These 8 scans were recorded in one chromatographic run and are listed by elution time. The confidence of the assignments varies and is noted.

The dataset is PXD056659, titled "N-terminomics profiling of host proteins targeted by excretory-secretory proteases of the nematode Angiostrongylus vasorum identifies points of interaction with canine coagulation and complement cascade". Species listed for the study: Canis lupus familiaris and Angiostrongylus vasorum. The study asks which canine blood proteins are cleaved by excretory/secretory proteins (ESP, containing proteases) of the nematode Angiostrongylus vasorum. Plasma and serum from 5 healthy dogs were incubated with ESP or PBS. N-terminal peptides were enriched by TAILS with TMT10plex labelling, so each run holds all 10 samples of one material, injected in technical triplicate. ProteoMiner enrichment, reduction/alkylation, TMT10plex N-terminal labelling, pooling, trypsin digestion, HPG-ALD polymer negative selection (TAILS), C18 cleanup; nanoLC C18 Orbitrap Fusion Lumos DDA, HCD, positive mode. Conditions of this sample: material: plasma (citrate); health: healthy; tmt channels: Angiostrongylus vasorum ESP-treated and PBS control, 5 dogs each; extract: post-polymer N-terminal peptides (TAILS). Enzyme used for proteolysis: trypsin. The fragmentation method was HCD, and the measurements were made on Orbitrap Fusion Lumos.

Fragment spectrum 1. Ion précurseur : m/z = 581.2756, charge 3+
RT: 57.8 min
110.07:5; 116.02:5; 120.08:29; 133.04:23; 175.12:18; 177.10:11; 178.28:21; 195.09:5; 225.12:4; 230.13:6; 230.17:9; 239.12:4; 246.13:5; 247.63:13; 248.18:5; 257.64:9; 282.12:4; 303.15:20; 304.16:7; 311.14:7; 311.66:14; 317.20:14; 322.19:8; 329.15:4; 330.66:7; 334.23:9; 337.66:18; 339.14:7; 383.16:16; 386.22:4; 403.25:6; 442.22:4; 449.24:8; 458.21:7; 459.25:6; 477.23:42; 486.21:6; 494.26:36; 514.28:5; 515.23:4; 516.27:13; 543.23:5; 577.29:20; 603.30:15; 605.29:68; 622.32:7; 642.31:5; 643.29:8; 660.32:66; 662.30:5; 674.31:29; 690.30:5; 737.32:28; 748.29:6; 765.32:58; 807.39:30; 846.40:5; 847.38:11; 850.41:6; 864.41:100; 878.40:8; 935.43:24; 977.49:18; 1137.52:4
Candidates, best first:
1. (tmt)-SC(cam)QC(cam)LGFGSGHFR | confident, 99%
Intensity explained: 70% | Neutral mass: 1740.805 Da | Peptide ends: one end was not made by the enzyme
Ion assignments:
175.12  y1
322.19  y2
459.25  y3
230.13  y3^2
516.27  y4
603.30  y5
660.32  y6
330.66  y6^2
807.39  y7
864.41  y8
977.49  y9
1137.52  y10
317.20  b1
477.23  b2
605.29  b3
765.32  b4
878.40  b5
935.43  b6
442.22  y3-17
642.31  y6-18
643.29  y6-17
846.40  y8-18
847.38  y8-17
748.29  b4-17
449.24  a2
577.29  a3
737.32  a4
850.41  a5
195.09  GH internal
282.12  SGH internal
339.14  GSGH internal
110.07  H immonium
120.08  F immonium
133.04  C(cam) immonium
230.17  cleaved tag

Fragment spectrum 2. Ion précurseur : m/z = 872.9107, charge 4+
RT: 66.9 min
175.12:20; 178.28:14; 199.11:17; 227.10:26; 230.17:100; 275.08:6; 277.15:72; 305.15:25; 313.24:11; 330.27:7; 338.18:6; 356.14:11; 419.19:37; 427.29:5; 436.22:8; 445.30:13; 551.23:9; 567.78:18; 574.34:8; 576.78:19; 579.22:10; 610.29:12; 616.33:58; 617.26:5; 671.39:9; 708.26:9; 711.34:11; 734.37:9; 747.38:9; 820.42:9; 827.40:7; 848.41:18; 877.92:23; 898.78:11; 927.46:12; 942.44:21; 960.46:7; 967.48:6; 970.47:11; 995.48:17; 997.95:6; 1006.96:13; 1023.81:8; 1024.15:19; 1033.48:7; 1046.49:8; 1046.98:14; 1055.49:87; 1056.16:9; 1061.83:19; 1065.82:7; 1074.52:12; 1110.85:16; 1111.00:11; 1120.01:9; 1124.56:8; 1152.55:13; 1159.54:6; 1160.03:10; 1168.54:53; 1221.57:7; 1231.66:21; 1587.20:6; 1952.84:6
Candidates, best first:
1. (tmt)-GFNC(cam)ESK(succ)PEPEETC(cam)FDK(tmt)YTGNTYR selected as M+1 | fairly confident, 85%
Intensity explained: 48% | Neutral mass: 3487.614 Da (M+1 peak)
Ion assignments:
175.12  y1
338.18  y2
610.29  y5
711.34  y6
1231.66  y8
616.33  y8^2
747.38  y10^2
827.40  y11^2
877.92  y12^2
942.44  y13^2
1006.96  y14^2
1055.49  y15^2
1120.01  y16^2
1168.54  y17^2
997.95  y14-18^2
1046.49  y15-18^2
1046.98  y15-17^2
1111.00  y16-18^2
1159.54  y17-18^2
1160.03  y17-17^2
356.14  EPE internal
230.17  cleaved tag

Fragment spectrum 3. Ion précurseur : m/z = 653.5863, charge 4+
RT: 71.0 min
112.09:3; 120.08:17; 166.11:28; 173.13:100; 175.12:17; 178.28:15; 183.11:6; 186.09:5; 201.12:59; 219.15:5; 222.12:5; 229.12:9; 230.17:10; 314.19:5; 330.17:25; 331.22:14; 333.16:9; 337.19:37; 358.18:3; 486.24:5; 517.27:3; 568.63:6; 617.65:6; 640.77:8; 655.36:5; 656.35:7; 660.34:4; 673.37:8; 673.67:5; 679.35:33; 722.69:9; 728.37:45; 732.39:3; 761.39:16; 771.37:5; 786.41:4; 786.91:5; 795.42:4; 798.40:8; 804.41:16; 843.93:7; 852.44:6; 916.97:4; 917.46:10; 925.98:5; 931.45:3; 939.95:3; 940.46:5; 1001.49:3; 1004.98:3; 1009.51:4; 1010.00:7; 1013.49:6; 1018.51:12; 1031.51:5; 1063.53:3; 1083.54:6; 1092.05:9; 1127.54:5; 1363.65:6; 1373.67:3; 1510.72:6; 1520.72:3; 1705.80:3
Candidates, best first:
1. SIEVFGQFNGQK(tmt)C(cam)VDAVGDRR | confident, 99%
Intensity explained: 81% | Neutral mass: 2610.316 Da
Ion assignments:
175.12  y1
331.22  y2
166.11  y2^2
673.37  y6
337.19  y6^2
795.42  y12^2
852.44  y13^2
568.63  y13^3
925.98  y14^2
617.65  y14^3
660.34  y15^3
1018.51  y16^2
679.35  y16^3
1092.05  y17^2
728.37  y17^3
804.41  y19^3
201.12  b2
330.17  b3
1083.54  b18^2
314.19  y2-17
486.24  y4-17
655.36  y6-18
656.35  y6-17
771.37  y7-17
786.41  y12-18^2
786.91  y12-17^2
843.93  y13-17^2
916.97  y14-18^2
917.46  y14-17^2
1009.51  y16-18^2
1010.00  y16-17^2
183.11  b2-18
173.13  a2
186.09  GQ internal
229.12  EV internal
333.16  FGQ internal
732.39  K(tmt)C(cam)VD internal
112.09  R-17 immonium
120.08  F immonium
230.17  cleaved tag

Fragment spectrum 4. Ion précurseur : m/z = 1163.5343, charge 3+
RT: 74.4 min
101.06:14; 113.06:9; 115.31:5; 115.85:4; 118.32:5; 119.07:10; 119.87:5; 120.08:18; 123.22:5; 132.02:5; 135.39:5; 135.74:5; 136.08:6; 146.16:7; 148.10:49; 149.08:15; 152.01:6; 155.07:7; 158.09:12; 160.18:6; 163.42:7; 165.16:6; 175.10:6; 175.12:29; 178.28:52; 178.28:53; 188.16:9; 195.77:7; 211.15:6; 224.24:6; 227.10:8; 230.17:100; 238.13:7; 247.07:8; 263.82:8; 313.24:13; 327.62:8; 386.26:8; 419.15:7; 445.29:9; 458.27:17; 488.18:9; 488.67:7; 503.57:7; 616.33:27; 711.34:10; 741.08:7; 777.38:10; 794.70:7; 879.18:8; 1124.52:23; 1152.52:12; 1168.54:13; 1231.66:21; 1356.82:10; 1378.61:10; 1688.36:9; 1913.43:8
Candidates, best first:
1. (tmt)-GFNC(cam)ESK(succ)PEPEETC(cam)FDK(tmt)YTGNTYR selected as M+1 | tentative, 40%
Neutral mass: 3487.581 Da (M+1 peak)
Ion assignments:
175.12  y1
711.34  y6
1231.66  y8
616.33  y8^2
1168.54  y17^2
1152.52  b7
1378.61  b9
158.09  y1-17
1124.52  a7
120.08  F immonium
136.08  Y immonium
230.17  cleaved tag

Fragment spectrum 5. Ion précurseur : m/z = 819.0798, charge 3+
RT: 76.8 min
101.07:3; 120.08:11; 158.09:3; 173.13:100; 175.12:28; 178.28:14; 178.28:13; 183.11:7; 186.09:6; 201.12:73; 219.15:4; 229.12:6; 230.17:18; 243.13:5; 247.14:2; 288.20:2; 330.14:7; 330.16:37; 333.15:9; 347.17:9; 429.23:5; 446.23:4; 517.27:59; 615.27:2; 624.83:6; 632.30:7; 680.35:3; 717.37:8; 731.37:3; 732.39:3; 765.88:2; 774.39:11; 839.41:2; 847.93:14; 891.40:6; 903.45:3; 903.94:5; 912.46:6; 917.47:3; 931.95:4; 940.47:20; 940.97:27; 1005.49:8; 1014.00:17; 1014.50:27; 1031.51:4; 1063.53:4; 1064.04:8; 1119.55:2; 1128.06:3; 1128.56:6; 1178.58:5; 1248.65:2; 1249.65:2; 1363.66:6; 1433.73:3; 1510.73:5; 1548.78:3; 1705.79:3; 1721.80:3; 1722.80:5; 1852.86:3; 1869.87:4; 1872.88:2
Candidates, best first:
1. SIEVFGQFNGQK(tmt)C(cam)VDAVGDR | confident, 99%
Intensity explained: 86% | Neutral mass: 2454.218 Da
Ion assignments:
175.12  y1
347.17  y3
446.23  y4
517.27  y5
632.30  y6
731.37  y7
891.40  y8
1248.65  y9
624.83  y9^2
1433.73  y11
717.37  y11^2
774.39  y12^2
847.93  y13^2
940.47  y15^2
1014.00  y16^2
1063.53  y17^2
1128.06  y18^2
201.12  b2
330.16  b3
429.23  b4
158.09  y1-17
330.14  y3-17
615.27  y6-17
680.35  y10-17^2
765.88  y12-17^2
839.41  y13-17^2
931.95  y15-17^2
1119.55  y18-17^2
183.11  b2-18
173.13  a2
186.09  GQ internal
219.15  VF-28 internal
229.12  EV internal
243.13  IE internal
247.14  VF internal
333.15  FGQ internal
732.39  K(tmt)C(cam)VD internal
101.07  Q immonium
120.08  F immonium
230.17  cleaved tag
940.97  y15^2 M+1
1014.50  y16^2 M+1
1064.04  y17^2 M+1
1128.56  y18^2 M+1
1249.65  y9 M+1

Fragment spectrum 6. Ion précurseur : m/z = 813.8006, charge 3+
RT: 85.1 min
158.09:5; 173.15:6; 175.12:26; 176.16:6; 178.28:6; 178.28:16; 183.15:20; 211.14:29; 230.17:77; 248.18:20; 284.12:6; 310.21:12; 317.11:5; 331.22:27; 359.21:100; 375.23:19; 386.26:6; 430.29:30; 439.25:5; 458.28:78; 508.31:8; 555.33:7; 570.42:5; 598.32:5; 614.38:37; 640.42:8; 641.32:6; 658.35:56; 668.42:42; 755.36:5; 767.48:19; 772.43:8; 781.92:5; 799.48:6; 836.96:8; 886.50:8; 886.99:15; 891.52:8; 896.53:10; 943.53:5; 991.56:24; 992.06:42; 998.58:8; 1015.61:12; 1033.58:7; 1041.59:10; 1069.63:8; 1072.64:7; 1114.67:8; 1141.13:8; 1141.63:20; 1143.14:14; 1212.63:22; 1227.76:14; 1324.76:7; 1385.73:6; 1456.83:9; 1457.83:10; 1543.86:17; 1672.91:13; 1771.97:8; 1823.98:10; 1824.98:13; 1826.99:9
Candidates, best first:
1. (tmt)-EVPLVESGEDLVK(tmt)PGGSLR | leaning, 75%
Neutral mass: 2438.380 Da
Ion assignments:
175.12  y1
375.23  y3
1456.83  y12
1543.86  y13
772.43  y13^2
1672.91  y14
836.96  y14^2
1771.97  y15
886.50  y15^2
991.56  y17^2
359.21  b1
458.28  b2
555.33  b3
668.42  b4
767.48  b5
896.53  b6
158.09  y1-17
331.22  a1
430.29  a2
640.42  a4
183.15  PL-28 internal
211.14  PL internal
310.21  VPL internal
439.25  PLVE internal
570.42  LVK(tmt) internal
230.17  cleaved tag
886.99  y15^2 M+1
992.06  y17^2 M+1
1457.83  y12 M+1

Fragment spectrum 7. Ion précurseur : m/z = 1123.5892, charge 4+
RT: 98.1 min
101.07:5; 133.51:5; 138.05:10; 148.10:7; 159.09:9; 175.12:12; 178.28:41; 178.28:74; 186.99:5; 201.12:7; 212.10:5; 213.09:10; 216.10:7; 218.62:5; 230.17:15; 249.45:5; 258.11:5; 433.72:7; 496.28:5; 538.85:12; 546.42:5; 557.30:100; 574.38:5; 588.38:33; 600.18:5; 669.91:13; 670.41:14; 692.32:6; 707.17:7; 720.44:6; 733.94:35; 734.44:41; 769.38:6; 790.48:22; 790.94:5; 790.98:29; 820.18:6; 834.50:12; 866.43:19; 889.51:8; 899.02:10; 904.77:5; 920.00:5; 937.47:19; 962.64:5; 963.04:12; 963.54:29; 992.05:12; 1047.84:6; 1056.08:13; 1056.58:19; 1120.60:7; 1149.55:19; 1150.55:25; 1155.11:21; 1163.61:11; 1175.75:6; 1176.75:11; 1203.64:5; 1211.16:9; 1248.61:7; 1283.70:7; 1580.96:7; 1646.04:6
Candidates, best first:
1. (tmt)-K(tmt)YIVNVYQISEEGEQSLILSTSQTTAPDAPPDPAVDR selected as M+1 | fairly confident, 90%
Intensity explained: 66% | Neutral mass: 4490.328 Da (M+1 peak)
Ion assignments:
175.12  y1
557.30  y5
769.38  y7
866.43  y8
433.72  y8^2
937.47  y9
1149.55  y11
962.64  b4
538.85  b5^2
1175.75  b6
588.38  b6^2
669.91  b7^2
733.94  b8^2
790.48  b9^2
963.04  b12^2
1056.08  b14^2
1163.61  b16^2
889.51  b11-18^2
1155.11  b16-17^2
1211.16  b17-18^2
201.12  IS internal
213.09  PD internal
216.10  QS internal
258.11  EQ internal
101.07  Q immonium
230.17  cleaved tag
670.41  b7^2 M+1
734.44  b8^2 M+1
790.98  b9^2 M+1
963.54  b12^2 M+1
1056.58  b14^2 M+1
1150.55  y11 M+1
1176.75  b6 M+1

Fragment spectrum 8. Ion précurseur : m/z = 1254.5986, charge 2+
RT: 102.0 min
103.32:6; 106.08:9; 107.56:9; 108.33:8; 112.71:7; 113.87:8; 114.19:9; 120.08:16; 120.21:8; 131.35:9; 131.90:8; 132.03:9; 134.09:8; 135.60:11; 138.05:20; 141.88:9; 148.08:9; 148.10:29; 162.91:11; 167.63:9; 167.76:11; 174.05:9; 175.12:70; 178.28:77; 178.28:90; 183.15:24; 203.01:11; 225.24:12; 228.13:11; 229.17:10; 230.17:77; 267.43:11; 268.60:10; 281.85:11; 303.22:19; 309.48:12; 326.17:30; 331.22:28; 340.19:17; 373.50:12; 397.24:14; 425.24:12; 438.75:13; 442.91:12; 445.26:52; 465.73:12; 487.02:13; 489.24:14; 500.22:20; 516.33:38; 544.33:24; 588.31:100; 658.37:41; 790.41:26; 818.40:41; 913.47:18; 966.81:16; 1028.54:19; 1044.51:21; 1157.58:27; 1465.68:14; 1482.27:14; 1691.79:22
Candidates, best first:
1. (tmt)-TNVNC(cam)PIEC(cam)FMPLDVQADR | confident, 99%
Intensity explained: 53% | Neutral mass: 2507.183 Da | Peptide ends: one end was not made by the enzyme
Ion assignments:
175.12  y1
489.24  y4
588.31  y5
913.47  y8
1044.51  y9
331.22  b1
445.26  b2
544.33  b3
658.37  b4
818.40  b5
1028.54  b7
1157.58  b8
303.22  a1
516.33  a3
790.41  a5
326.17  PLD internal
340.19  PIE internal
425.24  PLDV internal
500.22  C(cam)PIE internal
120.08  F immonium
230.17  cleaved tag